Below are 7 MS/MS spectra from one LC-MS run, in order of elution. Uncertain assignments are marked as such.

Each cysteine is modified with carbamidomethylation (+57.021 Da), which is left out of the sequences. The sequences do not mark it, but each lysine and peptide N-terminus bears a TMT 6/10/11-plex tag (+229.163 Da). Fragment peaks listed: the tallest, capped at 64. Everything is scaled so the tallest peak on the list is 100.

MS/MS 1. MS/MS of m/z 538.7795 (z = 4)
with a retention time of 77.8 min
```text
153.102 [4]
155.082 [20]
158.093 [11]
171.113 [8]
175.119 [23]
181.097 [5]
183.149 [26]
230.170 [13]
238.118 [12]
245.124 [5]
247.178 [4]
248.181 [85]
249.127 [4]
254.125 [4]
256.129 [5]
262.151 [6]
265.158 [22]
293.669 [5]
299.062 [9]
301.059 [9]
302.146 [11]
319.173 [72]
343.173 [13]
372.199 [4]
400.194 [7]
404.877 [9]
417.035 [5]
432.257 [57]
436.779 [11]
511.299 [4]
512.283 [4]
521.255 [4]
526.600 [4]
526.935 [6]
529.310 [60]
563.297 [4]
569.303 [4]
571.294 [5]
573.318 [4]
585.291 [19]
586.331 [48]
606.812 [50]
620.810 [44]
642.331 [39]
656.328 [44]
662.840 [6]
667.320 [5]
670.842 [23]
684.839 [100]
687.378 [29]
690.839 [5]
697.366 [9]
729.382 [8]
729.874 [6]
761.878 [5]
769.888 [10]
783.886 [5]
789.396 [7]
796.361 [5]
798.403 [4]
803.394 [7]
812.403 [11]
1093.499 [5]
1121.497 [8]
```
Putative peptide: GERGPP[Oxidation]GESGAAGPTGPIGSR
Confidence: 0.70
Alternatives: something unlisted, 0.30
Fragment assignments:
```text
153.102 [4] "none"
155.082 [20] "internal-GP"
158.093 [11] "y1-NH3"
171.113 [8] "internal-IG"
175.119 [23] "y1"
181.097 [5] "none"
183.149 [26] "none"
230.170 [13] "whole tag"
238.118 [12] "internal-GPT-H2O"
245.124 [5] "y2-NH3"
247.178 [4] "none"
248.181 [85] "none"
249.127 [4] "none"
254.125 [4] "none"
256.129 [5] "internal-GPT"
262.151 [6] "y2"
265.158 [22] "y5²⁺"
293.669 [5] "y6²⁺"
299.062 [9] "none"
301.059 [9] "none"
302.146 [11] "y3-NH3"
319.173 [72] "y3"
343.173 [13] "internal-ERG"
372.199 [4] "none"
400.194 [7] "none"
404.877 [9] "none"
417.035 [5] "none"
432.257 [57] "y4"
436.779 [11] "none"
511.299 [4] "y5-H2O"
512.283 [4] "y5-NH3"
521.255 [4] "none"
526.600 [4] "none"
526.935 [6] "none"
529.310 [60] "y5"
563.297 [4] "none"
569.303 [4] "y6-NH3"
571.294 [5] "none"
573.318 [4] "none"
585.291 [19] "b10²⁺"
586.331 [48] "y6"
606.812 [50] "none"
620.810 [44] "b11²⁺"
642.331 [39] "none"
656.328 [44] "b12²⁺"
662.840 [6] "none"
667.320 [5] "none"
670.842 [23] "none"
684.839 [100] "b13²⁺"
687.378 [29] "y7"
690.839 [5] "none"
697.366 [9] "none"
729.382 [8] "none"
729.874 [6] "none"
761.878 [5] "none"
769.888 [10] "none"
783.886 [5] "b15²⁺"
789.396 [7] "none"
796.361 [5] "none"
798.403 [4] "none"
803.394 [7] "b16-H2O²⁺"
812.403 [11] "b16²⁺"
1093.499 [5] "none"
1121.497 [8] "none"
```

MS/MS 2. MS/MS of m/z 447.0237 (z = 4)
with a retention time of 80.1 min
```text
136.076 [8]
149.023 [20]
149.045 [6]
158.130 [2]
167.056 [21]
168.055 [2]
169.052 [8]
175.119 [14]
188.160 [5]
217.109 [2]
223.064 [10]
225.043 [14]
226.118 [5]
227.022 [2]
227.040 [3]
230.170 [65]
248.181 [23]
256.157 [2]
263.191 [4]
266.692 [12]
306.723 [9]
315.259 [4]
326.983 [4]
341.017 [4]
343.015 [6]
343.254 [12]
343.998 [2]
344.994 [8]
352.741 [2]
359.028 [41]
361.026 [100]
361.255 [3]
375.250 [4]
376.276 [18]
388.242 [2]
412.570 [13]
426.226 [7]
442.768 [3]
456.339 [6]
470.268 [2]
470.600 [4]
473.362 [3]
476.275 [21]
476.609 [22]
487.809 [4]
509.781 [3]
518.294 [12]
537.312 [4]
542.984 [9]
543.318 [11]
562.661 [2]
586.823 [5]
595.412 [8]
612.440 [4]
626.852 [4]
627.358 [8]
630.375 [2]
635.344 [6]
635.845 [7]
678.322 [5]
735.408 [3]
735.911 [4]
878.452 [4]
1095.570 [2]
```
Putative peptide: IIRHPQYDRK picked at isotope +1
Confidence: 0.99
Alternatives: none in contention
Formula: C75[13C]8H136N22[15N]2O19 | Calculated monoisotopic mass: 1783.0623 Da | Matched intensity: 31% | Backbone bonds with an ion: 7 of 9 | From protein: Serine protease 1 (PRSS1, P07477)
Fragment assignments:
```text
136.076 [8] "imm. Y"
149.023 [20] "none"
149.045 [6] "none"
158.130 [2] "none"
167.056 [21] "none"
168.055 [2] "none"
169.052 [8] "none"
175.119 [14] "none"
188.160 [5] "none"
217.109 [2] "none"
223.064 [10] "none"
225.043 [14] "none"
226.118 [5] "none"
227.022 [2] "none"
227.040 [3] "none"
230.170 [65] "whole tag"
248.181 [23] "none"
256.157 [2] "none"
263.191 [4] "none"
266.692 [12] "y2²⁺"
306.723 [9] "b3²⁺"
315.259 [4] "a1"
326.983 [4] "none"
341.017 [4] "none"
343.015 [6] "none"
343.254 [12] "b1"
343.998 [2] "none"
344.994 [8] "none"
352.741 [2] "none"
359.028 [41] "none"
361.026 [100] "none"
361.255 [3] "none"
375.250 [4] "b4²⁺"
376.276 [18] "y1"
388.242 [2] "none"
412.570 [13] "none"
426.226 [7] "none"
442.768 [3] "none"
456.339 [6] "b2"
470.268 [2] "b9³⁺"
470.600 [4] "b9³⁺ 13C"
473.362 [3] "none"
476.275 [21] "none"
476.609 [22] "none"
487.809 [4] "b6²⁺"
509.781 [3] "y6-NH3²⁺"
518.294 [12] "y6²⁺"
537.312 [4] "none"
542.984 [9] "none"
543.318 [11] "none"
562.661 [2] "none"
586.823 [5] "y7²⁺"
595.412 [8] "b3-NH3"
612.440 [4] "b3"
626.852 [4] "b8²⁺"
627.358 [8] "b8²⁺ 13C"
630.375 [2] "y3-NH3"
635.344 [6] "none"
635.845 [7] "none"
678.322 [5] "none"
735.408 [3] "none"
735.911 [4] "none"
878.452 [4] "none"
1095.570 [2] "none"
```

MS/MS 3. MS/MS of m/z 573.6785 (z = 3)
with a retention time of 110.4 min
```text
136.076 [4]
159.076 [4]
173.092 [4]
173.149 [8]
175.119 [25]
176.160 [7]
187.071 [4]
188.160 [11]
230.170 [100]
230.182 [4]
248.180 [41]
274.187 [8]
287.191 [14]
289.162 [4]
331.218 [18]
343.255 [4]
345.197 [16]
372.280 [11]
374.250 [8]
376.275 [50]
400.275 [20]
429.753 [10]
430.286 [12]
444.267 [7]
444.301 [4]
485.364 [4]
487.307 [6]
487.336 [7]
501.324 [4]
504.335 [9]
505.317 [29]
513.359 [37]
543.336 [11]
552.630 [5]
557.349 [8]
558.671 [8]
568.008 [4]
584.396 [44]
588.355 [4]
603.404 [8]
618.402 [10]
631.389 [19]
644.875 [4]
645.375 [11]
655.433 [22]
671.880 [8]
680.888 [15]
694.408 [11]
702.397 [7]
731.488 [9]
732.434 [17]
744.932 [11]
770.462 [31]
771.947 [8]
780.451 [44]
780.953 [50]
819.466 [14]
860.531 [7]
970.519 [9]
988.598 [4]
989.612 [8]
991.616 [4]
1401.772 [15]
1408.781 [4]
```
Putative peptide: TVASGGRELIEK picked at isotope +1
Confidence: 0.99
Alternatives: none in contention
Formula: C69[13C]8H134N18[15N]2O23 | Calculated monoisotopic mass: 1717.0140 Da | Matched intensity: 33% | Backbone bonds with an ion: 11 of 11 | From protein: Unconventional myosin-Ig (MYO1G, B0I1T2)
Fragment assignments:
```text
136.076 [4] "none"
159.076 [4] "none"
173.092 [4] "none"
173.149 [8] "none"
175.119 [25] "none"
176.160 [7] "none"
187.071 [4] "none"
188.160 [11] "none"
230.170 [100] "whole tag"
230.182 [4] "none"
248.180 [41] "none"
274.187 [8] "none"
287.191 [14] "none"
289.162 [4] "none"
331.218 [18] "b1"
343.255 [4] "none"
345.197 [16] "none"
372.280 [11] "none"
374.250 [8] "none"
376.275 [50] "y1"
400.275 [20] "none"
429.753 [10] "b7²⁺"
430.286 [12] "b2"
444.267 [7] "none"
444.301 [4] "none"
485.364 [4] "none"
487.307 [6] "y2-H2O"
487.336 [7] "none"
501.324 [4] "b3"
504.335 [9] "none"
505.317 [29] "y2"
513.359 [37] "none"
543.336 [11] "none"
552.630 [5] "none"
557.349 [8] "none"
558.671 [8] "none"
568.008 [4] "none"
584.396 [44] "none"
588.355 [4] "b4"
603.404 [8] "none"
618.402 [10] "y3"
631.389 [19] "none"
644.875 [4] "y10²⁺"
645.375 [11] "b5"
655.433 [22] "none"
671.880 [8] "b11²⁺"
680.888 [15] "none"
694.408 [11] "y11²⁺"
702.397 [7] "b6"
731.488 [9] "y4"
732.434 [17] "none"
744.932 [11] "none"
770.462 [31] "none"
771.947 [8] "none"
780.451 [44] "none"
780.953 [50] "none"
819.466 [14] "none"
860.531 [7] "y5"
970.519 [9] "b8-NH3"
988.598 [4] "none"
989.612 [8] "none"
991.616 [4] "none"
1401.772 [15] "none"
1408.781 [4] "none"
```

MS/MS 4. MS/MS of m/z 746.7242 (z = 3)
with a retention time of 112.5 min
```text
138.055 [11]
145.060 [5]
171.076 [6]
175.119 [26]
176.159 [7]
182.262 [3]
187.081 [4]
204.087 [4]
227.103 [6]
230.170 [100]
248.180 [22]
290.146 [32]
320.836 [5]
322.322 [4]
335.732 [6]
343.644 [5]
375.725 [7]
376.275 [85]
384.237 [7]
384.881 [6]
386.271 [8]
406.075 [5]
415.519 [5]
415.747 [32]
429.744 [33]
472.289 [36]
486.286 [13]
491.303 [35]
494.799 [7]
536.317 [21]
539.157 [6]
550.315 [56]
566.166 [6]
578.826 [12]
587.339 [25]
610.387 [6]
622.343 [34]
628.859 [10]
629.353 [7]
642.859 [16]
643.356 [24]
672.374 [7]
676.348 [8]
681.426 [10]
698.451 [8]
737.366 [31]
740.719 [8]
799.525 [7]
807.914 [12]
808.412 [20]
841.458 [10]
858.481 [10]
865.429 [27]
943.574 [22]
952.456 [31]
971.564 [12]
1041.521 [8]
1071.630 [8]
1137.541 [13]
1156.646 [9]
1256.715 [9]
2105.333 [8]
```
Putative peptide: RLQACLQGQSGADMDK picked at isotope +2
Confidence: 0.99
Alternatives: none in contention
Formula: C86[13C]8H160N26[15N]2O30S2 | Calculated monoisotopic mass: 2235.1506 Da | Matched intensity: 63% | Backbone bonds with an ion: 13 of 15
Fragment assignments:
```text
138.055 [11] "none"
145.060 [5] "internal-SG"
171.076 [6] "none"
175.119 [26] "none"
176.159 [7] "none"
182.262 [3] "none"
187.081 [4] "none"
204.087 [4] "none"
227.103 [6] "none"
230.170 [100] "whole tag"
248.180 [22] "none"
290.146 [32] "none"
320.836 [5] "none"
322.322 [4] "none"
335.732 [6] "none"
343.644 [5] "none"
375.725 [7] "none"
376.275 [85] "y1"
384.237 [7] "none"
384.881 [6] "none"
386.271 [8] "b1"
406.075 [5] "none"
415.519 [5] "none"
415.747 [32] "none"
429.744 [33] "b5²⁺"
472.289 [36] "none"
486.286 [13] "b6²⁺"
491.303 [35] "y2"
494.799 [7] "none"
536.317 [21] "none"
539.157 [6] "none"
550.315 [56] "b7²⁺"
566.166 [6] "none"
578.826 [12] "b8²⁺"
587.339 [25] "none"
610.387 [6] "b3-NH3"
622.343 [34] "y3"
628.859 [10] "none"
629.353 [7] "none"
642.859 [16] "b9²⁺"
643.356 [24] "b9²⁺ 13C"
672.374 [7] "none"
676.348 [8] "none"
681.426 [10] "b4-NH3"
698.451 [8] "b4"
737.366 [31] "y4"
740.719 [8] "none"
799.525 [7] "none"
807.914 [12] "b13²⁺"
808.412 [20] "y5"
841.458 [10] "b5-NH3"
858.481 [10] "b5"
865.429 [27] "y6"
943.574 [22] "a6"
952.456 [31] "y7"
971.564 [12] "b6"
1041.521 [8] "none"
1071.630 [8] "none"
1137.541 [13] "y9"
1156.646 [9] "b8"
1256.715 [9] "none"
2105.333 [8] "none"
```

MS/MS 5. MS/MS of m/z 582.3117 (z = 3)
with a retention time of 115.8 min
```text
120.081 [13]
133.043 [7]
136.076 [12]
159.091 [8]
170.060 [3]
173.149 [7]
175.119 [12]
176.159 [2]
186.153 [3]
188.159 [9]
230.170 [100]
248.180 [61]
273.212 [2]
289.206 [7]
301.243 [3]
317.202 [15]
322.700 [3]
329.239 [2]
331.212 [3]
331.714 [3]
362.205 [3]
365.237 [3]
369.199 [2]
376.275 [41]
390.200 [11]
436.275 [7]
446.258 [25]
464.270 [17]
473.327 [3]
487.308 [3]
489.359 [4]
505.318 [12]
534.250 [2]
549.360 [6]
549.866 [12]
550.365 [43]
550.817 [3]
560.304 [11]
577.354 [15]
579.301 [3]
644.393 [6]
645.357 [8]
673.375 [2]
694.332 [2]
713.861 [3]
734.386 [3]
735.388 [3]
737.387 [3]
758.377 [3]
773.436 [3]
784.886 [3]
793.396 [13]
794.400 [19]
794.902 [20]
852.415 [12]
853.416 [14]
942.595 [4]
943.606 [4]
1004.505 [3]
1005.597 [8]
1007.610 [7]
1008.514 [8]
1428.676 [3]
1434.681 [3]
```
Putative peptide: SFLCDTEREK picked at isotope +2
Confidence: 0.99
Alternatives: none in contention
Formula: C69[13C]8H125N17[15N]2O24S | Calculated monoisotopic mass: 1741.9075 Da | Matched intensity: 55% | Backbone bonds with an ion: 8 of 9 | From protein: BLOC-2 complex member HPS5 (HPS5, Q9UPZ3)
Fragment assignments:
```text
120.081 [13] "imm. F"
133.043 [7] "imm. C(cam)"
136.076 [12] "none"
159.091 [8] "none"
170.060 [3] "none"
173.149 [7] "none"
175.119 [12] "none"
176.159 [2] "none"
186.153 [3] "none"
188.159 [9] "none"
230.170 [100] "whole tag"
248.180 [61] "none"
273.212 [2] "none"
289.206 [7] "a1"
301.243 [3] "none"
317.202 [15] "b1"
322.700 [3] "y3-NH3²⁺"
329.239 [2] "none"
331.212 [3] "y3²⁺"
331.714 [3] "y3²⁺ 13C"
362.205 [3] "none"
365.237 [3] "none"
369.199 [2] "none"
376.275 [41] "y1"
390.200 [11] "none"
436.275 [7] "a2"
446.258 [25] "y5²⁺"
464.270 [17] "b2"
473.327 [3] "none"
487.308 [3] "y2-H2O"
489.359 [4] "none"
505.318 [12] "y2"
534.250 [2] "none"
549.360 [6] "a3"
549.866 [12] "none"
550.365 [43] "a3 13C"
550.817 [3] "none"
560.304 [11] "none"
577.354 [15] "b3"
579.301 [3] "none"
644.393 [6] "y3-NH3"
645.357 [8] "none"
673.375 [2] "none"
694.332 [2] "none"
713.861 [3] "y9²⁺"
734.386 [3] "none"
735.388 [3] "none"
737.387 [3] "b4"
758.377 [3] "none"
773.436 [3] "y4-NH3"
784.886 [3] "none"
793.396 [13] "none"
794.400 [19] "none"
794.902 [20] "none"
852.415 [12] "b5"
853.416 [14] "b5 13C"
942.595 [4] "none"
943.606 [4] "none"
1004.505 [3] "none"
1005.597 [8] "none"
1007.610 [7] "none"
1008.514 [8] "none"
1428.676 [3] "none"
1434.681 [3] "none"
```

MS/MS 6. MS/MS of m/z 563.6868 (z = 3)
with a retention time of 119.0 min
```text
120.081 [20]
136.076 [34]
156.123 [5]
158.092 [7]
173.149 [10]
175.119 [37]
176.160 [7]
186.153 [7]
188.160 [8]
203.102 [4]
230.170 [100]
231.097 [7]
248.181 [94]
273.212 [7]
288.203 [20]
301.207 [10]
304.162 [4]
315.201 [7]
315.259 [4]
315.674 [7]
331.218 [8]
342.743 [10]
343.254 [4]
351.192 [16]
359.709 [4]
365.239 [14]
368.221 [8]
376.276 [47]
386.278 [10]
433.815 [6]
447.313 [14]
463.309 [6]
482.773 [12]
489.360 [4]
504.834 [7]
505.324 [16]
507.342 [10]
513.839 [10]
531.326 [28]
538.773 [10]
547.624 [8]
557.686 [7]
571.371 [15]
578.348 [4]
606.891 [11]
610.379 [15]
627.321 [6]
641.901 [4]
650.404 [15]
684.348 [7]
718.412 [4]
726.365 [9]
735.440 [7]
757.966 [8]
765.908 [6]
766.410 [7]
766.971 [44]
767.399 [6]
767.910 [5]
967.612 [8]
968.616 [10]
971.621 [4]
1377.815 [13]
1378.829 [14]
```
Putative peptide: IKLESERSLR
Confidence: 0.45
Alternatives: AIKIEQASLTR picked at isotope +1, 0.15; something unlisted, 0.40
Different peptides fit this precursor.
Fragment assignments for the first candidate:
```text
120.081 [20] "none"
136.076 [34] "none"
156.123 [5] "none"
158.092 [7] "y1-NH3"
173.149 [10] "none"
175.119 [37] "y1"
176.160 [7] "none"
186.153 [7] "none"
188.160 [8] "none"
203.102 [4] "none"
230.170 [100] "whole tag"
231.097 [7] "none"
248.181 [94] "none"
273.212 [7] "none"
288.203 [20] "y2"
301.207 [10] "none"
304.162 [4] "none"
315.201 [7] "none"
315.259 [4] "a1"
315.674 [7] "none"
331.218 [8] "none"
342.743 [10] "none"
343.254 [4] "b1"
351.192 [16] "none"
359.709 [4] "none"
365.239 [14] "none"
368.221 [8] "none"
376.276 [47] "none"
386.278 [10] "none"
433.815 [6] "none"
447.313 [14] "none"
463.309 [6] "b4-NH3²⁺"
482.773 [12] "none"
489.360 [4] "none"
504.834 [7] "none"
505.324 [16] "none"
507.342 [10] "none"
513.839 [10] "none"
531.326 [28] "none"
538.773 [10] "none"
547.624 [8] "none"
557.686 [7] "parent-H2O³⁺"
571.371 [15] "none"
578.348 [4] "none"
606.891 [11] "none"
610.379 [15] "none"
627.321 [6] "none"
641.901 [4] "none"
650.404 [15] "none"
684.348 [7] "none"
718.412 [4] "none"
726.365 [9] "none"
735.440 [7] "none"
757.966 [8] "b9²⁺"
765.908 [6] "none"
766.410 [7] "none"
766.971 [44] "none"
767.399 [6] "none"
767.910 [5] "none"
967.612 [8] "none"
968.616 [10] "none"
971.621 [4] "none"
1377.815 [13] "none"
1378.829 [14] "none"
```

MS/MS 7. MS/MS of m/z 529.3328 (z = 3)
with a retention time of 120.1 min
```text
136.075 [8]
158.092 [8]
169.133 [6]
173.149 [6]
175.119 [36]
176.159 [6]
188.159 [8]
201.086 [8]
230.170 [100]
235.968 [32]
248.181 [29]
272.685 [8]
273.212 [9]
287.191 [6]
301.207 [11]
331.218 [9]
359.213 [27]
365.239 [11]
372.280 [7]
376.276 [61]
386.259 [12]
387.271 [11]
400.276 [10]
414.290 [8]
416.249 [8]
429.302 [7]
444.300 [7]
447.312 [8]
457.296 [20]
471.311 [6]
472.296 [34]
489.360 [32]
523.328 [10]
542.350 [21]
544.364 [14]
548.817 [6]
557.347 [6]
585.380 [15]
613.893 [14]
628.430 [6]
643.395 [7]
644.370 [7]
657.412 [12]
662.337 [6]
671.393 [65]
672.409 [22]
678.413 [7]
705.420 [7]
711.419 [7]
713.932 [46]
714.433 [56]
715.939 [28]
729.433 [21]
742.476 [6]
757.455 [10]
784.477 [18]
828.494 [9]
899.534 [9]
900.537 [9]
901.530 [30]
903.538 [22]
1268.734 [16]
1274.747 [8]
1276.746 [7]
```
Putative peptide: ELLSGPNRLK picked at isotope +1
Confidence: 0.99
Alternatives: none in contention
Formula: C65[13C]8H127N17[15N]2O19 | Calculated monoisotopic mass: 1583.9765 Da | Matched intensity: 37% | Backbone bonds with an ion: 7 of 9 | From protein: Phosphoglucomutase-1 (PGM1, P36871)
Fragment assignments:
```text
136.075 [8] "none"
158.092 [8] "none"
169.133 [6] "none"
173.149 [6] "none"
175.119 [36] "none"
176.159 [6] "none"
188.159 [8] "none"
201.086 [8] "none"
230.170 [100] "whole tag"
235.968 [32] "none"
248.181 [29] "none"
272.685 [8] "none"
273.212 [9] "none"
287.191 [6] "none"
301.207 [11] "none"
331.218 [9] "a1"
359.213 [27] "b1"
365.239 [11] "none"
372.280 [7] "none"
376.276 [61] "y1"
386.259 [12] "none"
387.271 [11] "none"
400.276 [10] "none"
414.290 [8] "none"
416.249 [8] "none"
429.302 [7] "none"
444.300 [7] "a2"
447.312 [8] "none"
457.296 [20] "y6²⁺"
471.311 [6] "none"
472.296 [34] "b2"
489.360 [32] "y2"
523.328 [10] "parent-NH3³⁺"
542.350 [21] "none"
544.364 [14] "none"
548.817 [6] "b8²⁺"
557.347 [6] "y8²⁺"
585.380 [15] "b3"
613.893 [14] "y9²⁺"
628.430 [6] "y3-NH3"
643.395 [7] "none"
644.370 [7] "none"
657.412 [12] "none"
662.337 [6] "none"
671.393 [65] "none"
672.409 [22] "b4"
678.413 [7] "none"
705.420 [7] "none"
711.419 [7] "b5-H2O"
713.932 [46] "none"
714.433 [56] "none"
715.939 [28] "none"
729.433 [21] "b5"
742.476 [6] "y4-NH3"
757.455 [10] "none"
784.477 [18] "none"
828.494 [9] "none"
899.534 [9] "none"
900.537 [9] "none"
901.530 [30] "none"
903.538 [22] "none"
1268.734 [16] "none"
1274.747 [8] "none"
1276.746 [7] "none"
```

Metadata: The sample was taken from Homo sapiens. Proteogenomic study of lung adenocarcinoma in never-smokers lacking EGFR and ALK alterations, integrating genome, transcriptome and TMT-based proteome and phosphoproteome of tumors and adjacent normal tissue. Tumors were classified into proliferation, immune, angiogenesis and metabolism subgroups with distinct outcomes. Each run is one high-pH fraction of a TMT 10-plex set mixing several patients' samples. Conditions of this sample: material: lung tissue; clinical group: never-smoker lung adenocarcinoma without EGFR or ALK alteration; extract: tryptic peptides, high-pH reversed-phase fraction, global proteome; fraction: 19. Proteolysis: trypsin. Spectra were acquired by HCD fragmentation; the instrument was Q Exactive.